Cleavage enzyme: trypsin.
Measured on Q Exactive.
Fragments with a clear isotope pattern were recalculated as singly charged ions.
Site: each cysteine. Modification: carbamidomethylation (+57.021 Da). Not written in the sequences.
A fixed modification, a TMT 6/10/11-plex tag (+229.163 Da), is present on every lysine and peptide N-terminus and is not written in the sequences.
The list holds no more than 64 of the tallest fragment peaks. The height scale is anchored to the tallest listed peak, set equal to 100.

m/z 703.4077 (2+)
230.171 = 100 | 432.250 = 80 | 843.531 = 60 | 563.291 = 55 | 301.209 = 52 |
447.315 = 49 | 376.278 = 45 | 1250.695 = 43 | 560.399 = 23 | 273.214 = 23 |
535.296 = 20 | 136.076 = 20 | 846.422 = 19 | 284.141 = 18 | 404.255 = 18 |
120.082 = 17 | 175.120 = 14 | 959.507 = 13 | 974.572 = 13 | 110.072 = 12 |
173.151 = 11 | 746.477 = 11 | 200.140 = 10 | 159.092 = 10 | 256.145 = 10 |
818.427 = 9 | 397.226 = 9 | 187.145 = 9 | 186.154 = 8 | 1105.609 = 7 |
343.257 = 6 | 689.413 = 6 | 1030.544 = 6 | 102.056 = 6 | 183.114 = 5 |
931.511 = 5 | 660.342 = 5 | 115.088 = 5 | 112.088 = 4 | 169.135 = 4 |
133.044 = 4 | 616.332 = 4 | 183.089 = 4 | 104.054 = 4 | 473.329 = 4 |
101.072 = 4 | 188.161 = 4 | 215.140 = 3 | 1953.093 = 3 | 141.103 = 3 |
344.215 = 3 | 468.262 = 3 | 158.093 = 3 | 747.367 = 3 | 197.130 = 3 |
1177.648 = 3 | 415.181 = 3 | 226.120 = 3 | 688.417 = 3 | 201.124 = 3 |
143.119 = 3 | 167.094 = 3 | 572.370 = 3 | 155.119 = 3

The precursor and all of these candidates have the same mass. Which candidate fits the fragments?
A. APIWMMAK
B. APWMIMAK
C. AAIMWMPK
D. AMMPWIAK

Candidate D.

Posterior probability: 0.99
Peak identities: y(1) +K = 376.28; y(2) +A = 447.32; y(3) +I = 560.40; y(4) +W = 746.48; y(5) +P = 843.53; y(6) +M = 974.57; y(7) +M = 1105.61; b(1) +A = 301.21; b(2) +M = 432.25; b(3) +M = 563.29; b(4) +P = 660.34; b(5) +W = 846.42; b(6) +I = 959.51; b(7) +A = 1030.54; a(1) = 273.21; a(2) = 404.26; a(3) = 535.30; a(5) = 818.43; a(6) = 931.51; int. PW-CO = 256.15; int. PW = 284.14; int. PWI = 397.23; int. MPW = 415.18; int. PWIA = 468.26; imm M = 104.05; imm W = 159.09; cleaved tag = 230.17